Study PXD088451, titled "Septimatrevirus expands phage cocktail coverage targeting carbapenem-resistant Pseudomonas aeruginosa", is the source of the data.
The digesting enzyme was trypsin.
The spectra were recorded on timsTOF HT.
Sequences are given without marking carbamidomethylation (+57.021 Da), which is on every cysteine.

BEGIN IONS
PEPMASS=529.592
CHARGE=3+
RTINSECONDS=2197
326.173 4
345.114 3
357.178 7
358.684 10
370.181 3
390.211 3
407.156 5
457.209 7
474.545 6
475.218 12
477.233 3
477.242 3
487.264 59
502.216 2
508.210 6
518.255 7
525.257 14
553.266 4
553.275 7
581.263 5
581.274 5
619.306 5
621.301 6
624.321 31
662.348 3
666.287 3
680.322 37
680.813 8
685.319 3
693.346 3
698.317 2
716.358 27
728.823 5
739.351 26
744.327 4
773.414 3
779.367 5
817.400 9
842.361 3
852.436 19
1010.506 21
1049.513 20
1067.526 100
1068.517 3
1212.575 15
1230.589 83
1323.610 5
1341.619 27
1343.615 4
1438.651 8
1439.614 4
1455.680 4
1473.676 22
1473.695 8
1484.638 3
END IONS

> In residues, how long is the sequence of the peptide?
The peptide has 15 residues.

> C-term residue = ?
Arginine [R].

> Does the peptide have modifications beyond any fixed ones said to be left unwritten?
No, nothing to report.

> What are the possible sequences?
LNEYGGTIDHPGGTR (very strong)

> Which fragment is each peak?
357.18 -> b3 | 370.18 -> y7++ | 390.21 -> y4 | 407.16 -> internal NEY | 477.24 -> y9++ | 487.26 -> y5 | 525.26 -> y11-H2O++ | 624.32 -> y6 | 680.32 -> y13++ | 698.32 -> b14-NH3++ | 728.82 -> y14-NH3++ | 739.35 -> y7 | 852.44 -> y8 | 1010.51 -> y10 | 1049.51 -> y11-H2O | 1067.53 -> y11 | 1212.58 -> y12-H2O | 1230.59 -> y12 | 1341.62 -> y13-H2O | 1473.68 -> y14

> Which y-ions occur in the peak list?
y4, y5, y6, y7, y8, y9, y10, y11, y12, y13 and y14.

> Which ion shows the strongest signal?
The peak at m/z 1067.526 is y11: the last 11 residues (GGTIDHPGGTR), charge 1+.

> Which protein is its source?
Phage protein (A0A6M4B773, Pseudomonas phage), residues 53 to 67.

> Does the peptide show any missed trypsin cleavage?
Missed cleavages: none.